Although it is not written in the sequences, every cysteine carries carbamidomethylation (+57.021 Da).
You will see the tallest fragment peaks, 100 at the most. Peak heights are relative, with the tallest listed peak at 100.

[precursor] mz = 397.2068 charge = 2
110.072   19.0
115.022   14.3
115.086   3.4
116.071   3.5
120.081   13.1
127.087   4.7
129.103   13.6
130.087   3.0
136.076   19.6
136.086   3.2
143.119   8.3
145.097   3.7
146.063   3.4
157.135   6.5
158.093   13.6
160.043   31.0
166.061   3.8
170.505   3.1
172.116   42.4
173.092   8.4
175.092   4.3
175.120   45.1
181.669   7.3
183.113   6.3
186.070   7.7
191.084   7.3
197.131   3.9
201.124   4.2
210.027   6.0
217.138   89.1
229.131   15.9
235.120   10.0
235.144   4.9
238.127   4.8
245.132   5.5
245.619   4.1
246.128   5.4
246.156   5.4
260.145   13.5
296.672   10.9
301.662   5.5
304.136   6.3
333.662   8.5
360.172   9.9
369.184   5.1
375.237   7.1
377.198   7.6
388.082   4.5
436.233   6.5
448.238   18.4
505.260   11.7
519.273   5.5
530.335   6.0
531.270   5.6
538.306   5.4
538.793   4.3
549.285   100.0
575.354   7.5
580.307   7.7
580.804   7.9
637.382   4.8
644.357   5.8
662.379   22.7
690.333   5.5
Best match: MITAMAR, probability 99%
Modified residues: none
Molecular formula: C32H60N10O9S2
Calculated monoisotopic mass: 792.3986 Da
Precursor mass error: +0.5 ppm
Cleavages seen: 5 of 6
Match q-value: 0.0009
Taxon: Mycobacterium tuberculosis
Neutral mass: 792.399 Da
Stretches of unproven order: M1-I2
Peaks accounted for: 549.285 y5, 217.138 a2, 175.120 y1, 448.238 y4, 229.131 y2-NH3, 158.093 y1-NH3, 360.172 y3-NH3, 173.092 internal TA, 377.198 y3, 304.136 internal TAM, 644.357 y6-H2O, 531.270 y5-H2O, 245.132 b2, 246.156 y2, 145.097 internal TA-CO

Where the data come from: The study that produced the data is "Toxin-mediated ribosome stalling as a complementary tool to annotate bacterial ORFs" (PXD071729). Taxonomy: Mycobacterium tuberculosis H37Rv. The proteins had been digested by trypsin. What were the spectra measured on? Orbitrap Eclipse.